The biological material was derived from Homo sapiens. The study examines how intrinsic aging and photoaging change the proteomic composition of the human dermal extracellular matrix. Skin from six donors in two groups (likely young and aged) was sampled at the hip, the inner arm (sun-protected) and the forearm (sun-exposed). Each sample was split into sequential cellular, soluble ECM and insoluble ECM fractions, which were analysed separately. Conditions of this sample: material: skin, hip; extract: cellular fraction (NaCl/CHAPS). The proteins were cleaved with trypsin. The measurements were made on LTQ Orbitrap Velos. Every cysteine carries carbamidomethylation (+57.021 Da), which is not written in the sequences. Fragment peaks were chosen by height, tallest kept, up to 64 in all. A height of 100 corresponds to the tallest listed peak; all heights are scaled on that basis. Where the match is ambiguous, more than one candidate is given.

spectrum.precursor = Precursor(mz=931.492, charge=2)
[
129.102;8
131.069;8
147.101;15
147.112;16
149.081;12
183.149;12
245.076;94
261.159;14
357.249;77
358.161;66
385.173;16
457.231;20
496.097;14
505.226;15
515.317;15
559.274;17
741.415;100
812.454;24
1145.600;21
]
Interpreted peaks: 741.415: y7, 245.076: b2, 357.249: y3, 358.161: b3, 812.454: y8, 1145.600: y10, 457.231: b4, 385.173: internal-APES, 147.112: y1, 515.317: y5, 261.159: internal-FI, 129.102: y1-H2O
Possible sequences:
#1 EDLVFIFWAPESAPLK (99%)
PTMs: none; Chemical formula: C91H132N18O24